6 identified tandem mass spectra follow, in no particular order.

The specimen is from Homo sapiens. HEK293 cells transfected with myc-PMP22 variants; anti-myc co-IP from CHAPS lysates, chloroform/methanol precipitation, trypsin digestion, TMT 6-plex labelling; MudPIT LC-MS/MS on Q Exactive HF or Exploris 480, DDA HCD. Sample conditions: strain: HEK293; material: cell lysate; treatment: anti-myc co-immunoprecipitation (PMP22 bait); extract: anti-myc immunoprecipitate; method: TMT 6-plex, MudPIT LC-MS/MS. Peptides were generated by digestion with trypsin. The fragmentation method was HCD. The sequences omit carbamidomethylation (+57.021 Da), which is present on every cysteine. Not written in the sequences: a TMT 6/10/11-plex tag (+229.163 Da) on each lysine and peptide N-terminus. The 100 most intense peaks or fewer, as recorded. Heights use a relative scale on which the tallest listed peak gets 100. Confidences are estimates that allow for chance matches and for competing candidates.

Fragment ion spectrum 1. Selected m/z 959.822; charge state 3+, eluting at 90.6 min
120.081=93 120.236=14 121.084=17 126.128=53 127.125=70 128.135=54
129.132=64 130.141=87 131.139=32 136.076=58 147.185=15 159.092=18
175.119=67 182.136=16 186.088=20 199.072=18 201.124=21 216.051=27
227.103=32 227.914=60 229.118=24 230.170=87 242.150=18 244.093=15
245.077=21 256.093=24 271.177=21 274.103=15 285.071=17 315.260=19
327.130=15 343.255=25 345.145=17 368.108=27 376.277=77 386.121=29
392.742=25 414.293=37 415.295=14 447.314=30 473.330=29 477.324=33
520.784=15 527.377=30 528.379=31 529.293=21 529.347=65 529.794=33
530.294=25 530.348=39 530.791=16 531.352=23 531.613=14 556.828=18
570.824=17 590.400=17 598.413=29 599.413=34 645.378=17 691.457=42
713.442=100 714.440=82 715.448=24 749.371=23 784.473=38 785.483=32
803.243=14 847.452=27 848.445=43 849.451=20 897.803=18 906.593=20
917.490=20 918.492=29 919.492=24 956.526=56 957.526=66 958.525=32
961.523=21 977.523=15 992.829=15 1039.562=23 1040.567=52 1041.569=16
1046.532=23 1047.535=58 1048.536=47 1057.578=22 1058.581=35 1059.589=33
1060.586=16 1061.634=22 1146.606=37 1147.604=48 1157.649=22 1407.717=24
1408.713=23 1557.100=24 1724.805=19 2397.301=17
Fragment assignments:
y_1 +R: 175.119
y_5: 529.347
y_9: 917.490
y_10 +E: 1046.532
b_1 +L: 343.255
b_2 +A: 414.293
b_3 +L: 527.377
b_4 +A: 598.413
b_5 +D: 713.442
b_6 +A: 784.473
b_8 +GD: 956.526
b_9 +T: 1057.578
y_2-NH3: 271.177
b_9-H2O: 1039.562
a_1: 315.260
internal AGI: 242.150
internal DAG: 244.093
internal GDT-H2O: 256.093
internal GDT: 274.103
immonium F: 120.081
cleaved tag: 230.170
tag reporter: 126.128
tag reporter: 127.125
tag reporter: 128.135
tag reporter: 129.132
tag reporter: 130.141
tag reporter: 131.139
immonium F 13C: 121.084
b_2 13C: 415.295
y_5 13C: 530.348
y_5 13C2: 531.352
b_5 13C: 714.440
b_5 13C2: 715.448
b_6 13C: 785.483
b_8 13C: 957.526
b_8 13C2: 958.525
Peptide: LALADAGDTVEDANFVEAMADAGILR (prob. 0.90)
Molecular formula: C121[13C]4H202N31[15N]O43S | Monoisotopic mass: 2876.4429 Da | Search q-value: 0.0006 | Protein: Leucine--tRNA ligase, cytoplasmic (LARS1, Q9P2J5)

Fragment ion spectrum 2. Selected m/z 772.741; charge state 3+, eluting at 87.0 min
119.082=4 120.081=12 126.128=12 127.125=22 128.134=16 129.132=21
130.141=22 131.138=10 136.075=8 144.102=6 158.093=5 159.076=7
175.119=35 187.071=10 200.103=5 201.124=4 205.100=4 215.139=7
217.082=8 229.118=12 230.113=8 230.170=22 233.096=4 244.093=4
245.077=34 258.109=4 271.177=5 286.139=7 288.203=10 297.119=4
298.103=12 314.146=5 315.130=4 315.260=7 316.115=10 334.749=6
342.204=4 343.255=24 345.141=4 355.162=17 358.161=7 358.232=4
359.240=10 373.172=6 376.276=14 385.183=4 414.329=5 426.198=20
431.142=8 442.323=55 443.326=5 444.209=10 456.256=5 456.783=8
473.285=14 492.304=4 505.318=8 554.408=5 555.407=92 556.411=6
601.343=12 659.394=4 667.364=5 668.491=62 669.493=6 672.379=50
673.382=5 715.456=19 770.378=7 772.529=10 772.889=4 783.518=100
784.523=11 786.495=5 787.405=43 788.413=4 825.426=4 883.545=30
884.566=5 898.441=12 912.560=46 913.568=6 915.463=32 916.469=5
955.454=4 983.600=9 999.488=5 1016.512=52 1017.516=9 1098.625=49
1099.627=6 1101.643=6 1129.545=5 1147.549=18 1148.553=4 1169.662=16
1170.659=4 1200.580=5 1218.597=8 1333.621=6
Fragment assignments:
y_1 +R: 175.119
y_2 +L: 288.203
y_3 +A: 359.240
y_4 +N: 473.285
y_5 +Q: 601.343
y_6 +A: 672.379
y_7 +D: 787.405
y_8 +Q: 915.463
y_9 +T: 1016.512
y_10 +M: 1147.549
y_11 +A: 1218.597
y_12 +D: 1333.621
b_1 +L: 343.255
b_2 +V: 442.323
b_3 +I: 555.407
b_4 +L: 668.491
b_5 +D: 783.518
b_6 +E: 912.560
b_7 +A: 983.600
b_8 +D: 1098.625
b_9 +A: 1169.662
y_1-NH3: 158.093
y_2-NH3: 271.177
y_4-NH3: 456.256
y_7-NH3: 770.378
y_8-NH3: 898.441
y_9-NH3: 999.488
y_10-H2O: 1129.545
y_11-H2O: 1200.580
a_1: 315.260
a_2: 414.329
a_6: 884.566
internal AD-CO: 159.076
internal AD: 187.071
internal AQ: 200.103
internal LD-CO: 201.124
internal MT-CO: 205.100
internal DE-CO: 217.082
internal LD: 229.118
internal TQ: 230.113
internal MT: 233.096
internal QD: 244.093
internal DE: 245.077
internal ADA: 258.109
internal DEA-H2O: 298.103
internal AQN: 314.146
internal QDA: 315.130
internal DEA: 316.115
internal ILD: 342.204
internal TQD: 345.141
internal LDE: 358.161
internal AQNA: 385.183
internal DEAD: 431.142
cleaved tag: 230.170
tag reporter: 126.128
tag reporter: 127.125
tag reporter: 128.134
tag reporter: 129.132
tag reporter: 130.141
tag reporter: 131.138
b_2 13C: 443.326
b_3 13C: 556.411
b_4 13C: 669.493
y_6 13C: 673.382
b_5 13C: 784.523
y_7 13C: 788.413
b_6 13C: 913.568
y_8 13C: 916.469
y_9 13C: 1017.516
b_8 13C: 1099.627
y_10 13C: 1148.553
b_9 13C: 1170.659
Peptide: LVILDEADAMTQDAQNALR (prob. 0.99)
Molecular formula: C95[13C]4H167N26[15N]O34S | Monoisotopic mass: 2315.1994 Da | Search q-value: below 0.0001 | Protein: Replication factor C subunit 5 (RFC5, P40937)

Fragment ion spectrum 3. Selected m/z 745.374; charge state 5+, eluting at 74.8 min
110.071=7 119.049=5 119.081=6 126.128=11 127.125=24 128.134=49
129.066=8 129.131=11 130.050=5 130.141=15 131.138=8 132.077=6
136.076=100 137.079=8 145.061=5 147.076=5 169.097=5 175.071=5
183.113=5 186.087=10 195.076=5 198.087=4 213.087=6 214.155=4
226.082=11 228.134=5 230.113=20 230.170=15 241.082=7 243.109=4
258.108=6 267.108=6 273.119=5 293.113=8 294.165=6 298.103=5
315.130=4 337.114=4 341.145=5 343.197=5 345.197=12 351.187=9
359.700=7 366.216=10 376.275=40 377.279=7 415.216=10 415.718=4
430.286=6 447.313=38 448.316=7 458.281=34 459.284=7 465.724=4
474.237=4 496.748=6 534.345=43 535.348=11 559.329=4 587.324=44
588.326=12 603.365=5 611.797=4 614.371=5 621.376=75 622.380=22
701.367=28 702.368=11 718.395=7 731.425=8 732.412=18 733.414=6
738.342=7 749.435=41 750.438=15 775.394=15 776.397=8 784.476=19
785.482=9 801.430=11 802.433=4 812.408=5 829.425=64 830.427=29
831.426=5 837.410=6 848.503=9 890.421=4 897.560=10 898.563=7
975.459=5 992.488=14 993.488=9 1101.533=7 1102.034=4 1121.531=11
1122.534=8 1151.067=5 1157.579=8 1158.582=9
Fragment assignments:
y_1 +K: 376.275
y_2 +A: 447.313
y_3 +S: 534.345
y_4 +S: 621.376
y_5 +Q: 749.435
y_6 +V: 848.503
b_1 +D: 345.197
b_2 +I: 458.281
b_3 +E: 587.324
b_4 +N: 701.367
b_5 +Q: 829.425
b_6 +Y: 992.488
b_7 +E: 1121.531
y_4-H2O: 603.365
y_5-H2O: 731.425
y_5-NH3: 732.412
y_5-H2O(2+): 366.216
b_6-NH3: 975.459
a_2: 430.286
a_3: 559.329
a_5: 801.430
internal SG: 145.061
internal SS-CO: 147.076
internal SS: 175.071
internal GQ: 186.087
internal VQ: 228.134
internal TQ: 230.113
internal NQ: 243.109
internal QE: 258.108
internal EH: 267.108
internal SGQ: 273.119
internal YE: 293.113
internal GQE: 315.130
internal TQI: 343.197
immonium H: 110.071
immonium Y: 136.076
cleaved tag: 230.170
tag reporter: 126.128
tag reporter: 127.125
tag reporter: 128.134
tag reporter: 129.131
tag reporter: 130.141
tag reporter: 131.138
immonium Y 13C: 137.079
y_1 13C: 377.279
y_2 13C: 448.316
b_2 13C: 459.284
y_3 13C: 535.348
b_3 13C: 588.326
y_4 13C: 622.380
b_4 13C: 702.368
y_5-NH3 13C: 733.414
y_5 13C: 750.438
a_5 13C: 802.433
b_5 13C: 830.427
b_5 13C2: 831.426
b_6 13C: 993.488
b_7 13C: 1122.534
Peptide: DIENQYETQITQIEHEVSSSGQEVQSSAK (prob. 0.99)
Molecular formula: C151[13C]8H254N40[15N]2O60 | Monoisotopic mass: 3721.8325 Da | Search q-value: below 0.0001 | Protein: Keratin, type I cytoskeletal 9 (KRT9, P35527)

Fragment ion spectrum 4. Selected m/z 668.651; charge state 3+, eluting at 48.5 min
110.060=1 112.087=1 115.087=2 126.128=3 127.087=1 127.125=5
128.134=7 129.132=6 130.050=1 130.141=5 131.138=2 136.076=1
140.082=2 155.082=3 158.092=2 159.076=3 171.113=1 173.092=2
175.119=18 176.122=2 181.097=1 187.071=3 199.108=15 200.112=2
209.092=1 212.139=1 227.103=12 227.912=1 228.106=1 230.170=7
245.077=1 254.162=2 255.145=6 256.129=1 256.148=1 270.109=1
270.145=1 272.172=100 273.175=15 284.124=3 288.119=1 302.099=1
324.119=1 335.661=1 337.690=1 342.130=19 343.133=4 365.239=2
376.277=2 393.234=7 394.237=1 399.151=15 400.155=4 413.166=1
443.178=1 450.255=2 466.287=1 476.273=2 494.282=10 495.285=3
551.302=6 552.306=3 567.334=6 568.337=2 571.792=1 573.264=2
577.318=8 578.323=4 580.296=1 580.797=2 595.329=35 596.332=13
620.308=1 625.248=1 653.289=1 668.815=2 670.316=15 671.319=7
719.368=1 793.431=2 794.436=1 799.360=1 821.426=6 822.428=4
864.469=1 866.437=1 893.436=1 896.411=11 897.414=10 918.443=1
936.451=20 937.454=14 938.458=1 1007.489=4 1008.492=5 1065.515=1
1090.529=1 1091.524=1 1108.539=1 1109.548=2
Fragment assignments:
y_1 +R: 175.119
y_2 +P: 272.172
y_5 +GED: 573.264
y_6 +P: 670.316
y_6(2+): 335.661
y_7 +E: 799.360
y_8 +P: 896.411
b_1 +Y: 393.234
b_2 +T: 494.282
b_3 +T: 595.329
b_5 +PE: 821.426
b_6 +D: 936.451
b_7 +A: 1007.489
b_8 +T: 1108.539
y_1-NH3: 158.092
y_2-H2O: 254.162
y_2-NH3: 255.145
y_6-NH3: 653.289
b_2-H2O: 476.273
b_3-H2O: 577.318
b_6-H2O: 918.443
b_8-H2O: 1090.529
a_1: 365.239
a_2: 466.287
a_3: 567.334
a_5: 793.431
internal PG-CO: 127.087
internal PG: 155.082
internal DA-CO: 159.076
internal TP-CO: 171.113
internal AT: 173.092
internal TP-H2O: 181.097
internal DA: 187.071
internal TP: 199.108
internal PE-H2O: 209.092
internal PE: 227.103
internal ED: 245.077
internal DAT-H2O: 270.109
internal ATP: 270.145
internal EPG: 284.124
internal DAT: 288.119
internal GED: 302.099
internal PED-H2O: 324.119
internal PED: 342.130
internal PGED: 399.151
internal PEDA: 413.166
internal TPED: 443.178
internal PEPGED: 625.248
immonium R-NH3: 112.087
immonium Y: 136.076
cleaved tag: 230.170
tag reporter: 126.128
tag reporter: 127.125
tag reporter: 128.134
tag reporter: 129.132
tag reporter: 130.141
tag reporter: 131.138
y_1 13C: 176.122
internal TP 13C: 200.112
internal PE 13C: 228.106
y_2-NH3 13C: 256.148
y_2 13C: 273.175
internal PED 13C: 343.133
b_1 13C: 394.237
internal PGED 13C: 400.155
b_2 13C: 495.285
a_3 13C: 568.337
b_3-H2O 13C: 578.323
b_3 13C: 596.332
y_6 13C: 671.319
a_5 13C: 794.436
b_5 13C: 822.428
y_8 13C: 897.414
b_6 13C: 937.454
b_6 13C2: 938.458
b_7 13C: 1008.492
b_8-H2O 13C: 1091.524
b_8 13C: 1109.548
Peptide: YTTPEDATPEPGEDPR (prob. 0.99)
Molecular formula: C83[13C]4H131N20[15N]O33 | Monoisotopic mass: 2002.9323 Da | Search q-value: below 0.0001 | Protein: Guanine nucleotide-binding protein G(s) subunit alpha isoforms short (GNAS, P63092)

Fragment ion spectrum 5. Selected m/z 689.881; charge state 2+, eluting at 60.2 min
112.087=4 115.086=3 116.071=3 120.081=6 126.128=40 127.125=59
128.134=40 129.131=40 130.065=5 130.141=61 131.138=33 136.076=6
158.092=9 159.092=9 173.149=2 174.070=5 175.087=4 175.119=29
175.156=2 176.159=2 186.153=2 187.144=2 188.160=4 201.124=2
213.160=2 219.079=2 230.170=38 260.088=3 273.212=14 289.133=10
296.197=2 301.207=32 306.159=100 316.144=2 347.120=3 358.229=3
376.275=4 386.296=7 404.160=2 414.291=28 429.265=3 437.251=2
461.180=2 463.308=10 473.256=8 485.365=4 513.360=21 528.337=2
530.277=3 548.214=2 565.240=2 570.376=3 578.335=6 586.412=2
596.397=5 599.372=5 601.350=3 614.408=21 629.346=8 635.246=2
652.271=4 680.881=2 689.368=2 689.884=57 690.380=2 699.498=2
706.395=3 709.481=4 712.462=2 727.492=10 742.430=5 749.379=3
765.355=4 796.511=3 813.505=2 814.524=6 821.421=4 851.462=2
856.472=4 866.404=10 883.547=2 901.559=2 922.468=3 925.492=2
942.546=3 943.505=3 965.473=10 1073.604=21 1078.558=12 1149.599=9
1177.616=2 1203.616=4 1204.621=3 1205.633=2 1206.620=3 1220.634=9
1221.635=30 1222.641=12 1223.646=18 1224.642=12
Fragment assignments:
y_1 +R: 175.119
y_2 +M: 306.159
y_5 +SGD: 565.240
y_6 +S: 652.271
y_7 +L: 765.355
y_8 +T: 866.404
y_9 +V: 965.473
y_10 +L: 1078.558
b_1 +A: 301.207
b_2 +L: 414.291
b_3 +V: 513.360
b_4 +T: 614.408
b_5 +L: 727.492
b_6 +S: 814.524
b_7 +S: 901.559
b_9 +GD: 1073.604
y_1-NH3: 158.092
y_2-NH3: 289.133
y_3-NH3: 404.160
y_4-NH3: 461.180
y_5-NH3: 548.214
y_6-NH3: 635.246
b_4-H2O: 596.397
b_5-H2O: 709.481
b_6-H2O: 796.511
b_7-H2O: 883.547
a_1: 273.212
a_2: 386.296
a_3: 485.365
a_4: 586.412
a_5: 699.498
parent-H2O(2+): 680.881
parent(2+): 689.884
internal VT: 201.124
internal LV: 213.160
internal SGD: 260.088
internal SSGD: 347.120
immonium R-NH3: 112.087
cleaved tag: 230.170
tag reporter: 126.128
tag reporter: 127.125
tag reporter: 128.134
tag reporter: 129.131
tag reporter: 130.141
tag reporter: 131.138
parent(2+) 13C: 690.380
Peptide: ALVTLSSGDMR (prob. 0.99)
Molecular formula: C55[13C]4H104N15[15N]O19S | Monoisotopic mass: 1377.7489 Da | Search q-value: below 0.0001 | Protein: Replication factor C subunit 5 (RFC5, P40937)

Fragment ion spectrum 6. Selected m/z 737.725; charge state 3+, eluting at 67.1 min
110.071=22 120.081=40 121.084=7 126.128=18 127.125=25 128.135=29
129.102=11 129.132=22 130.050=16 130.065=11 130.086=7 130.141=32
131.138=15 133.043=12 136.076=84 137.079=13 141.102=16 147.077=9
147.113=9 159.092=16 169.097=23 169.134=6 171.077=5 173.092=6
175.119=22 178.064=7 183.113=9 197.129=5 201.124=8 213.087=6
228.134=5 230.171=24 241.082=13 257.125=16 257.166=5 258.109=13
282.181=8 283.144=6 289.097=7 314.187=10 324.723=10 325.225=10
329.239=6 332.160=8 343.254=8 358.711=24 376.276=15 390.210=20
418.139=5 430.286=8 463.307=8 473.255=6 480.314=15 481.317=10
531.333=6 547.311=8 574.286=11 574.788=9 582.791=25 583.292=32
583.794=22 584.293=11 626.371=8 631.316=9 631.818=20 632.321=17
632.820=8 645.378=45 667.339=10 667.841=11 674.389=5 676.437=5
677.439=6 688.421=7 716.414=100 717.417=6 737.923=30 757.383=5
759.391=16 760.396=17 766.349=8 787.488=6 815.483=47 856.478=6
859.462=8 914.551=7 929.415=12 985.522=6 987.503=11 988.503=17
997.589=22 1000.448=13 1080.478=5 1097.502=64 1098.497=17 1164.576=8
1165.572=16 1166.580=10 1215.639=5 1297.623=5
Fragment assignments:
y_1 +R: 175.119
y_3 +SQ: 390.210
y_6 +FND: 766.349
y_7 +Y: 929.415
y_8 +A: 1000.448
y_9 +P: 1097.502
y_11 +TV: 1297.623
b_2 +TV: 430.286
b_3 +T: 531.333
b_4 +N: 645.378
b_5 +A: 716.414
b_6 +V: 815.483
b_7 +V: 914.551
y_9-NH3: 1080.478
b_8-H2O: 997.589
a_5: 688.421
a_6: 787.488
internal PA-CO: 141.102
internal PA: 169.097
internal VP-CO: 169.134
internal VT-H2O: 183.113
internal VP: 197.129
internal VT: 201.124
internal PAY: 332.160
immonium F: 120.081
immonium Y: 136.076
cleaved tag: 230.171
tag reporter: 126.128
tag reporter: 127.125
tag reporter: 128.135
tag reporter: 129.132
tag reporter: 130.141
tag reporter: 131.138
immonium F 13C: 121.084
immonium Y 13C: 137.079
b_5 13C: 717.417
y_9 13C: 1098.497
Peptide: TVTNAVVTVPAYFNDSQR (prob. 0.99)
Molecular formula: C95[13C]4H156N25[15N]O31 | Monoisotopic mass: 2210.1534 Da | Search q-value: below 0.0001 | Protein: Heat shock cognate 71 kDa protein (HSPA8, P11142)